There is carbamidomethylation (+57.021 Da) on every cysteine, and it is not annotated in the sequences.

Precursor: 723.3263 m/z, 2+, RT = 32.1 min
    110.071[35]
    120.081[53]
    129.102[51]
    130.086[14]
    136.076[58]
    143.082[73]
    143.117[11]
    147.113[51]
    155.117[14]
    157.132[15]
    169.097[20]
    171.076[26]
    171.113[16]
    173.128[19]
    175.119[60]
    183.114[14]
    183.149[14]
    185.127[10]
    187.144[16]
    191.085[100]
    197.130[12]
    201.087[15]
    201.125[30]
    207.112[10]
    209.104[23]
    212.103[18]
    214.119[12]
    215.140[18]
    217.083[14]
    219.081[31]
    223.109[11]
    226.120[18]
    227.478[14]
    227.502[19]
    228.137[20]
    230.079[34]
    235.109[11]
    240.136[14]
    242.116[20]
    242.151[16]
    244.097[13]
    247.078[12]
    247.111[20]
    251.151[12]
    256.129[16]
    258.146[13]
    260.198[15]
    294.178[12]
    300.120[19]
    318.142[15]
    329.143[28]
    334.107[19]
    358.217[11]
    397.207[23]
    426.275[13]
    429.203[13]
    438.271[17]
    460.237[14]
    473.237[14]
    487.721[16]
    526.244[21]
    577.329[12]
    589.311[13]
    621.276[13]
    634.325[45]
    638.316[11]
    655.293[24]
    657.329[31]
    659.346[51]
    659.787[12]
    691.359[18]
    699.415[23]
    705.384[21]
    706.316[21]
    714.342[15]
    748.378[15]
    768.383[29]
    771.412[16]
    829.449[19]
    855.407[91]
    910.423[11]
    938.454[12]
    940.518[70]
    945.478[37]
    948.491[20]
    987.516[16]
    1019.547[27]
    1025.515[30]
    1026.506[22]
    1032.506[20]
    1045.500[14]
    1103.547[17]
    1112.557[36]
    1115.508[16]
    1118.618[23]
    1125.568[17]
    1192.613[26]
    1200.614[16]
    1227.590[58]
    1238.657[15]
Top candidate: SMDSGISLEESYK (prob. 99%)
Mass error: -0.8 ppm; Backbone bonds with an ion: 9 of 12; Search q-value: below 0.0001; From protein: Caspase-3 (CASP3, Q08DY9); Position in protein: 26-38; Order not fixed by the main ion series: S1-M2, G5-I6, S11-Y12
Ions assigned: 191.085: a2 | 855.407: y7 | 136.076: imm Y | 1227.590: y11 | 147.113: y1 | 129.102: y1-H2O | 1112.557: y10 | 219.081: b2 | 1025.515: y9 | 768.383: y6 | 655.293: y5 | 397.207: y3 | 526.244: y4 | 334.107: b3 | 130.086: y1-NH3 | 240.136: int SGI-H2O | 258.146: int SGI

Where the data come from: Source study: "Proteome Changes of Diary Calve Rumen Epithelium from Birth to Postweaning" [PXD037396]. Sample source (organism): Bos taurus. Sample details: strain: Holstein; material: rumen epithelium. The protein sample was treated with trypsin for digestion. Fragment spectra were generated by HCD and measured on Q Exactive HF.